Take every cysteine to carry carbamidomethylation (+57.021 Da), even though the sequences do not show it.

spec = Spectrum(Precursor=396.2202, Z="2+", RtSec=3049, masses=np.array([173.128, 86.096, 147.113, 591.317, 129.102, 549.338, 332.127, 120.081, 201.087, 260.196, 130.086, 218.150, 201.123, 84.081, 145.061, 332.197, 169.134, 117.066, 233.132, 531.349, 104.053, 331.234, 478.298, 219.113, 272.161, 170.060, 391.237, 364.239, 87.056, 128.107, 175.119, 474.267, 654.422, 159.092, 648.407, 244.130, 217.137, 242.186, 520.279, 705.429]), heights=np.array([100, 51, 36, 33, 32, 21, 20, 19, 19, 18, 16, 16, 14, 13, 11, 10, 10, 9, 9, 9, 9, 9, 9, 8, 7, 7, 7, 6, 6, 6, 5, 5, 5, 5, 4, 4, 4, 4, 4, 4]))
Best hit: SLAEMIK (confidence 99%)
Modifications: none
Molecular formula: C34H62N8O11S
Calculated monoisotopic mass: 790.4259 Da
Precursor error: -0.0 ppm
Matched intensity: 65%
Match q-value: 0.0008
Protein's organism: Cupriavidus metallidurans
Observed mass: 790.426 Da
Peak assignments: 173.128 -> a2 | 86.096 -> imm L/I | 147.113 -> y1 | 591.317 -> y5 | 129.102 -> y1-H2O | 332.127 -> AEM internal | 201.087 -> AE internal | 260.196 -> y2 | 130.086 -> y1-NH3 | 201.123 -> b2 | 84.081 -> imm K-NH3 | 104.053 -> imm M | 272.161 -> b3 | 391.237 -> y3 | 242.186 -> y2-H2O | 520.279 -> y4

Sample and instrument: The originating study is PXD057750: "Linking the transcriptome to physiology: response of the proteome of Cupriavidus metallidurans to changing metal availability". The biological material was derived from Cupriavidus metallidurans CH34. Protein cleavage by trypsin. How were the spectra acquired? On Orbitrap Exploris 480, using HCD.